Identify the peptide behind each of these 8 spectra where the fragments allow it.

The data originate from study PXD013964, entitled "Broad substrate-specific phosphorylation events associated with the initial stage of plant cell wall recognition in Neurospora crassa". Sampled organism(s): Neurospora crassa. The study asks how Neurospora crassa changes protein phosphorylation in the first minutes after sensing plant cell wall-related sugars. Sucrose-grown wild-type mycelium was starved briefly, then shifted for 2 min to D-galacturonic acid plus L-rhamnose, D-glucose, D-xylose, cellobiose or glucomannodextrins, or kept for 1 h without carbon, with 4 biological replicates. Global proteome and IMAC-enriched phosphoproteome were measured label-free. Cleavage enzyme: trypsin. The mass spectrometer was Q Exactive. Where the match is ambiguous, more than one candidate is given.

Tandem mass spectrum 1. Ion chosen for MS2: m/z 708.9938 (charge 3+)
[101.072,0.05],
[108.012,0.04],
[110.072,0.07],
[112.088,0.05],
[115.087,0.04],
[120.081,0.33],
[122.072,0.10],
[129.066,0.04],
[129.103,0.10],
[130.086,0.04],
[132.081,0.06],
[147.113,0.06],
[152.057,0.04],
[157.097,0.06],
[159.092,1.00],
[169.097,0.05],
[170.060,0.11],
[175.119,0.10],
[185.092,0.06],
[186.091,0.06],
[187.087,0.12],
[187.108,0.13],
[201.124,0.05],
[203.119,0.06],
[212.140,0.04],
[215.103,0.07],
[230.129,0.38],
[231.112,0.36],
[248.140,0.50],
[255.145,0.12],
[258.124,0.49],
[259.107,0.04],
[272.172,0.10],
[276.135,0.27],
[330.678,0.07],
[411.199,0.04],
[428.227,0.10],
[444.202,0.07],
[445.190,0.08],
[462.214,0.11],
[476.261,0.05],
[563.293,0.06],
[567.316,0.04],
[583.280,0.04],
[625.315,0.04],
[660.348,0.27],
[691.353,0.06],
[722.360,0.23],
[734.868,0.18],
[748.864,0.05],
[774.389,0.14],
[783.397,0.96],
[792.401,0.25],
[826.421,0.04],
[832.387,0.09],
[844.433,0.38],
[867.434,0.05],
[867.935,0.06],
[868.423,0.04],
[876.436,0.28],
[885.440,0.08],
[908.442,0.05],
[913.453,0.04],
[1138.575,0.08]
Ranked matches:
#1 QFWPSSRPQS(ph)PSPSGFPR (confidence 95%)
Assigned peaks:
* 159.09 = imm(W)
* 783.40 = y15-H3PO4 2+
* 248.14 = a2
* 258.12 = b2-H2O
* 844.43 = y8
* 120.08 = imm(F)
* 876.44 = y16-H3PO4 2+
* 660.35 = y6
* 276.14 = b2
* 734.87 = y14-H3PO4 2+
* 255.15 = y2-NH3
* 462.21 = b3
* 272.17 = y2
* 428.23 = PSSR internal
* 175.12 = y1
* 832.39 = y15 2+
* 1138.58 = y11-H3PO4
* 445.19 = b3-NH3
* 444.20 = b3-H2O
* 330.68 = y6 2+
* 691.35 = y13-H3PO4 2+
* 185.09 = PS internal
* 563.29 = y5
* 157.10 = PS-CO internal
* 101.07 = a1
* 112.09 = imm(R-NH3)
* 476.26 = y4
* 259.11 = b2-NH3
* 826.42 = y8-H2O
* 913.45 = y9-H3PO4

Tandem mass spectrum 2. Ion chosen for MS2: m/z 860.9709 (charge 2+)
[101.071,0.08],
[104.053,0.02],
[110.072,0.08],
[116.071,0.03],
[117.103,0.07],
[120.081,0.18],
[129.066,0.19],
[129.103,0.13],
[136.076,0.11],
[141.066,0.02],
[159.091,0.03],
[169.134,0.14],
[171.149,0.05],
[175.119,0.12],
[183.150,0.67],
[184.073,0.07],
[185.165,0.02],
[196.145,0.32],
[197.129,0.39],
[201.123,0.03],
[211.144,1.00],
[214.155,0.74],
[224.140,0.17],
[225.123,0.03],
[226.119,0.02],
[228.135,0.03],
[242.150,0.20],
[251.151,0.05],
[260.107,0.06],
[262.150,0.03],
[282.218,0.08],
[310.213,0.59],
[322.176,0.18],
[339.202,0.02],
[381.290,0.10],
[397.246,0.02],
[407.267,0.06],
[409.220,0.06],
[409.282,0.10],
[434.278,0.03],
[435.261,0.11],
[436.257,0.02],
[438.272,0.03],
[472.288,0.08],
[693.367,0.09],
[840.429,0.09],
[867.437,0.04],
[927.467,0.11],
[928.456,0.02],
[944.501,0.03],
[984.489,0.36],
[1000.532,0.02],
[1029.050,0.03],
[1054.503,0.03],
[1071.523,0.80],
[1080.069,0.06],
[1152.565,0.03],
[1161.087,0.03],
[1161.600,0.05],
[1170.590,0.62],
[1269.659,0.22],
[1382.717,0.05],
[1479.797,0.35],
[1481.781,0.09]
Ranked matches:
#1 QIPLVVSGSFGNIFSR (confidence 99%)
Assigned peaks:
* 211.14 = IP internal
* 1071.52 = y10
* 214.16 = a2
* 183.15 = IP-CO internal
* 1170.59 = y11
* 310.21 = PLV internal
* 984.49 = y9
* 1479.80 = y14
* 1269.66 = y12
* 242.15 = b2
* 322.18 = b3-NH3
* 120.08 = imm(F)
* 224.14 = b2-H2O
* 175.12 = y1
* 435.26 = b4-NH3
* 927.47 = y8
* 409.28 = PLVV internal
* 693.37 = y6
* 840.43 = y7
* 101.07 = a1
* 409.22 = y3
* 262.15 = y2
* 434.28 = b4-H2O
* 228.14 = NI internal
* 1054.50 = y10-NH3
* 225.12 = b2-NH3
* 339.20 = b3

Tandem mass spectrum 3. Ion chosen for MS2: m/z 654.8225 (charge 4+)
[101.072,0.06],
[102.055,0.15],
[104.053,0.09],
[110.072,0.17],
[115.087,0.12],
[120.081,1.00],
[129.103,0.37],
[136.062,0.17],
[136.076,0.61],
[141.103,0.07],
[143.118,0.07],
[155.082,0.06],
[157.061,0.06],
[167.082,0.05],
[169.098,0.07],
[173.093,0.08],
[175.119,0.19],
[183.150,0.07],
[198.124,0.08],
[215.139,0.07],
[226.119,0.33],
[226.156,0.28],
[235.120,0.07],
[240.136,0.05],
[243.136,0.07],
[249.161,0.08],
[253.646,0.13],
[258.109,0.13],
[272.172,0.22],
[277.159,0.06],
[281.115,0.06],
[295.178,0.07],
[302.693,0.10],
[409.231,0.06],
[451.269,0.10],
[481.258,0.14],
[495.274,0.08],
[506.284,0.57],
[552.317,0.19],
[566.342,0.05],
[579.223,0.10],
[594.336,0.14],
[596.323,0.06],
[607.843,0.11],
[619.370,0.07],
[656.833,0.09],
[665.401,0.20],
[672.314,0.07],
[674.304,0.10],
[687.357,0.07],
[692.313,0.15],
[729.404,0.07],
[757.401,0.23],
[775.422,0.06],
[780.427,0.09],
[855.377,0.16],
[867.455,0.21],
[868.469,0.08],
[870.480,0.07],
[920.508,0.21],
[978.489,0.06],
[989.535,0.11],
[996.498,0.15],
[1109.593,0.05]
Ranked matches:
#1 SSTPQMGGISGTSIPKS(ph)PGFLPHPR (confidence 90%)
Assigned peaks:
* 120.08 = imm(F)
* 506.28 = y4
* 272.17 = y2
* 920.51 = y8
* 175.12 = y1
* 110.07 = imm(H)
* 253.65 = y4 2+
* 258.11 = b3-H2O
* 989.54 = y9-H3PO4
* 607.84 = y11-H3PO4 2+
* 656.83 = y11 2+
* 104.05 = imm(M)
* 495.27 = y9-H3PO4 2+
* 619.37 = y5
* 409.23 = y3
* 101.07 = imm(Q)
* 157.06 = b2-H2O

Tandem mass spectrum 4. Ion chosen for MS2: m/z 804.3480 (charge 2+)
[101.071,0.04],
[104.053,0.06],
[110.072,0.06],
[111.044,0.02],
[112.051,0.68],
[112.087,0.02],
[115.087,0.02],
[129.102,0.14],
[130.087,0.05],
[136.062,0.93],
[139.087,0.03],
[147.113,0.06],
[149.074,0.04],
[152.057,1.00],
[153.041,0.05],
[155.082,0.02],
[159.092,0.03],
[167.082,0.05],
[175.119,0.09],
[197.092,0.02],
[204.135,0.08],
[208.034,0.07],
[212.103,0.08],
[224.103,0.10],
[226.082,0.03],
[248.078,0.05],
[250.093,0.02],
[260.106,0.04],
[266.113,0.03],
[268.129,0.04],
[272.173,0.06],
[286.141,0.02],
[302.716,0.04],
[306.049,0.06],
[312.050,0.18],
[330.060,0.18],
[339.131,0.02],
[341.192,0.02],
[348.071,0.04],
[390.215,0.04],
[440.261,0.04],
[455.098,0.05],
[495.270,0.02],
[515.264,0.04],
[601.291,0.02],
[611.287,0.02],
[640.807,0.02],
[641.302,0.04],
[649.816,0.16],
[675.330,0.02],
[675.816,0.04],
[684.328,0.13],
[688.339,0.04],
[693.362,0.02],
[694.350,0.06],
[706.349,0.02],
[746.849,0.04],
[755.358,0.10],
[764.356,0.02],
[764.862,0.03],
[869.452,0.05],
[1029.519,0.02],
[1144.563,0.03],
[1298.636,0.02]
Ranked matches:
#1 AAS(ph)PGDANRPSNWGK (confidence 99%)
Assigned peaks:
* 649.82 = y12 2+
* 129.10 = y1-H2O
* 684.33 = y13-H3PO4 2+
* 755.36 = precursor-H3PO4 2+
* 204.14 = y2
* 212.10 = b3-H3PO4
* 147.11 = y1
* 130.09 = y1-NH3
* 390.22 = y3
* 688.34 = y6
* 515.26 = y9 2+
* 641.30 = y12-NH3 2+
* 159.09 = imm(W)
* 1144.56 = y10
* 1298.64 = y12
* 112.09 = imm(R-NH3)
* 640.81 = y12-H2O 2+
* 601.29 = y11 2+
* 115.09 = a2
* 1029.52 = y9

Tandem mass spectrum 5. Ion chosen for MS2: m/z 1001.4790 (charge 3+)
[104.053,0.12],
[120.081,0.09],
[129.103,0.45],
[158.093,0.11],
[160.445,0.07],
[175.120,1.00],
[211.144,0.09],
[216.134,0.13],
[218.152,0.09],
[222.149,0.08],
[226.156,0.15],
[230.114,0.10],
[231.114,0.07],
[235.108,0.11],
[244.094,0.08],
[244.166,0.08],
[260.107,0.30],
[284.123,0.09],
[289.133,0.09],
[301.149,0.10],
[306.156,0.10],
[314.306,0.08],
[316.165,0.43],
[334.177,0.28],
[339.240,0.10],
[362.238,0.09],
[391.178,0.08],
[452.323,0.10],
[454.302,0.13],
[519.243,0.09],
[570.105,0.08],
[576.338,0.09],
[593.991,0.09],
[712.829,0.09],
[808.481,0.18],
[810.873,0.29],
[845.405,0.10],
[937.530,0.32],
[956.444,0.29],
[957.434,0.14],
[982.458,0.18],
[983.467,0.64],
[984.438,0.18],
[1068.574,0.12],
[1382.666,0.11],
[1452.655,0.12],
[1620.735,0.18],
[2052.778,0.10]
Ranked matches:
#1 KPLIQEVEMQDAPADEDEEMKDVSKK (confidence 90%)
Assigned peaks:
* 129.10 = y1-H2O
* 937.53 = b8
* 810.87 = y14 2+
* 1620.74 = y14
* 808.48 = b7
* 226.16 = b2
* 1068.57 = b9
* 1452.66 = y12
* 104.05 = imm(M)
* 452.32 = b4
* 339.24 = b3
* 284.12 = DAP internal
* 576.34 = y5
* 362.24 = y3
* 218.15 = b4-NH3 2+
* 222.15 = y4-H2O 2+

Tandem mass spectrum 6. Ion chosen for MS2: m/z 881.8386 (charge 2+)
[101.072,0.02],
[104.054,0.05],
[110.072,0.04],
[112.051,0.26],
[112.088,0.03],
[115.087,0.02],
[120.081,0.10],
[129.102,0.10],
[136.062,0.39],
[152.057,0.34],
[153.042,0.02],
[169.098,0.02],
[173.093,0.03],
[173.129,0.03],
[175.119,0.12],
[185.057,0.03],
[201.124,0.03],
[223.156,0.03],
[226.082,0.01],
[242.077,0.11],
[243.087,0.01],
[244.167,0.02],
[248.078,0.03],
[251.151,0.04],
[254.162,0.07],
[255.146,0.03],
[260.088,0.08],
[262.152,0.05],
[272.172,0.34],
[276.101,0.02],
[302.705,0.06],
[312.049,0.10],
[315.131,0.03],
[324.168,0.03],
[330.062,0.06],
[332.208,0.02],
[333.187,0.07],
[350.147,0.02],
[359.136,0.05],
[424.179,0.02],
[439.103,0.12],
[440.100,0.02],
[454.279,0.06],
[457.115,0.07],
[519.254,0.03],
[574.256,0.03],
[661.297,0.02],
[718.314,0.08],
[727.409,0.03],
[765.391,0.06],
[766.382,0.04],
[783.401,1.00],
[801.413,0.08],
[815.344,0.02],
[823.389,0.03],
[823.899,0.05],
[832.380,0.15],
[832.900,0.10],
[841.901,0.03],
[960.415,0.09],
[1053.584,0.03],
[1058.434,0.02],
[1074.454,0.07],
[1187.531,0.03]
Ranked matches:
#1 DSGMSLNGANGSGS(ph)DASR (confidence 70%)
#2 DSGMSLNGANGS(ph)GSDASR (confidence 25%)
These differ only in where the modification sits.
Assigned peaks, assuming the first:
* 175.12 = y1
* 242.08 = b3-H2O
* 960.42 = y11-H3PO4
* 260.09 = b3
* 718.31 = y8-H3PO4
* 1074.45 = y12-H3PO4
* 333.19 = y3
* 104.05 = imm(M)
* 262.15 = y2
* 185.06 = b2-H2O
* 1187.53 = y13-H3PO4
* 112.09 = imm(R-NH3)
* 574.26 = y6-H3PO4
* 815.34 = b9-H2O
* 661.30 = y7-H3PO4

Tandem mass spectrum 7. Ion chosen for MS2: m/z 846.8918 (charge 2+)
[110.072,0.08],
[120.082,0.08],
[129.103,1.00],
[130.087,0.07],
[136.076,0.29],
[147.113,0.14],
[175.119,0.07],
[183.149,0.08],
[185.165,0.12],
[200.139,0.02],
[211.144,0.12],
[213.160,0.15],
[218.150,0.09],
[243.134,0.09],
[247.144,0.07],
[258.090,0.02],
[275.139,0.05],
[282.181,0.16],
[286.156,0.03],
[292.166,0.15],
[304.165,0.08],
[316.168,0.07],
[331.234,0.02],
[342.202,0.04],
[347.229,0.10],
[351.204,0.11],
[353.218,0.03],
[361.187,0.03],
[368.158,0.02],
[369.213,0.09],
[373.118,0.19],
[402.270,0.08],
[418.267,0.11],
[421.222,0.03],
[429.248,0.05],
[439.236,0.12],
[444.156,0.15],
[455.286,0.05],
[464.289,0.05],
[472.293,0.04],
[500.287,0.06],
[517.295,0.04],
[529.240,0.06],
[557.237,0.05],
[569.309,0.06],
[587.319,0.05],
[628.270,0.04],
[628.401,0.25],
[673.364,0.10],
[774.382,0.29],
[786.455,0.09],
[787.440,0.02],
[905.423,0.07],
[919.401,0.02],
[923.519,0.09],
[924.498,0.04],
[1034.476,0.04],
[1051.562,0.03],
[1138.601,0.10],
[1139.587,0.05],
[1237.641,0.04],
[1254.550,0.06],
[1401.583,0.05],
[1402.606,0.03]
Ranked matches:
#1 YKFGYEMPC(cam)DALAK (confidence 99%)
Assigned peaks:
* 129.10 = y1-H2O
* 136.08 = imm(Y)
* 774.38 = y7
* 373.12 = PC(cam)D internal
* 444.16 = PC(cam)DA internal
* 292.17 = b2
* 147.11 = y1
* 439.24 = b3
* 218.15 = y2
* 402.27 = y4
* 120.08 = imm(F)
* 130.09 = y1-NH3
* 905.42 = y8
* 1254.55 = y11
* 557.24 = PC(cam)DAL internal
* 275.14 = b2-NH3
* 517.30 = y5
* 421.22 = b3-H2O
* 919.40 = b7
* 331.23 = y3
* 200.14 = y2-H2O
* 368.16 = FGY internal

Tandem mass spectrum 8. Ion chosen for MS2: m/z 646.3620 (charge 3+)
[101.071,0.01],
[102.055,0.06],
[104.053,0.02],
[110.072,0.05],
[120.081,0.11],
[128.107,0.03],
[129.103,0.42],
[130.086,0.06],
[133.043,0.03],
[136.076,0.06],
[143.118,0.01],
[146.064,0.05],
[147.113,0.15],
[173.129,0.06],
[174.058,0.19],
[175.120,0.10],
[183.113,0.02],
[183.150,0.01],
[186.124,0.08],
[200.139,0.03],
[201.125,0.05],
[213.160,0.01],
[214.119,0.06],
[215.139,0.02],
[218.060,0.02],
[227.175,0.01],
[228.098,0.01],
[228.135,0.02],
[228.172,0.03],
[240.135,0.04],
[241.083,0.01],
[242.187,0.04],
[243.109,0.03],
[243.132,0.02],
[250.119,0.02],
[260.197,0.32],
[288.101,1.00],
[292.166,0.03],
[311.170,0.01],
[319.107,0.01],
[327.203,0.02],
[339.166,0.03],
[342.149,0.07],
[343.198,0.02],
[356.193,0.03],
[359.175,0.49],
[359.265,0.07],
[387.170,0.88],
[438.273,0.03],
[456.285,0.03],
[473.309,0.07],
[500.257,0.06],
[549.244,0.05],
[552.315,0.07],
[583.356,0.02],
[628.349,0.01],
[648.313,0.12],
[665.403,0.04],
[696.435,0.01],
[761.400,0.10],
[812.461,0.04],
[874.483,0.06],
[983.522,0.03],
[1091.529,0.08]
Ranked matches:
#1 VKQNLLEEGNFINYKK (confidence 90%)
Assigned peaks:
* 129.10 = y1-H2O
* 147.11 = y1
* 120.08 = imm(F)
* 552.32 = y4
* 130.09 = y1-NH3
* 136.08 = imm(Y)
* 102.06 = imm(E)
* 665.40 = y5
* 812.46 = y6
* 228.17 = b2
* 983.52 = y8
* 438.27 = y3
* 583.36 = b5
* 696.44 = b6
* 101.07 = imm(Q)